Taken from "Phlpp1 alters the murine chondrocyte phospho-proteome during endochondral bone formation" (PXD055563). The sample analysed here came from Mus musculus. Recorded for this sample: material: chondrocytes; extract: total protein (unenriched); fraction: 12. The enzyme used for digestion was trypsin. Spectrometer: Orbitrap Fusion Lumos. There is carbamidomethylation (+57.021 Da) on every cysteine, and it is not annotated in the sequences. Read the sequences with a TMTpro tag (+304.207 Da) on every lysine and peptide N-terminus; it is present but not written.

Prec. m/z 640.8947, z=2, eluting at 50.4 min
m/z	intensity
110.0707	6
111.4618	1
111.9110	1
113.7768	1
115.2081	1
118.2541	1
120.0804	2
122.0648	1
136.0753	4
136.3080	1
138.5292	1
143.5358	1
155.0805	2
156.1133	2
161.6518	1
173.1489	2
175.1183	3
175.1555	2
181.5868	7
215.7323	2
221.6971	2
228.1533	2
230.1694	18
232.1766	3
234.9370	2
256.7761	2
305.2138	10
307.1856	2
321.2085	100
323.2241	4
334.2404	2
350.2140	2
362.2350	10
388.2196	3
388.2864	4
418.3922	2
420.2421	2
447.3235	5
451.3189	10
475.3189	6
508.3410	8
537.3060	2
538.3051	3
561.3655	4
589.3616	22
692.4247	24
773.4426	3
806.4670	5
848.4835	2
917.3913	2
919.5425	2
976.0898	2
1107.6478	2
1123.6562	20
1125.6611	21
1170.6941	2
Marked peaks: 451.3189 = y1, 508.3410 = y2, 692.4247 = y4, 806.4670 = y5, 919.5425 = y6, 362.2350 = b1, 475.3189 = b2, 589.3616 = b3, 773.4426 = b5, 334.2404 = a1, 447.3235 = a2, 561.3655 = a3, 305.2138 = whole tag
Possible sequences:
  GLNPSGK | 95%
PTMs: only the fixed ones | Calculated mass: 1279.7745 Da | Share of listed intensity explained: 31% | Observed mass: 1279.775 Da | Order not shown by the fragments: P4-S5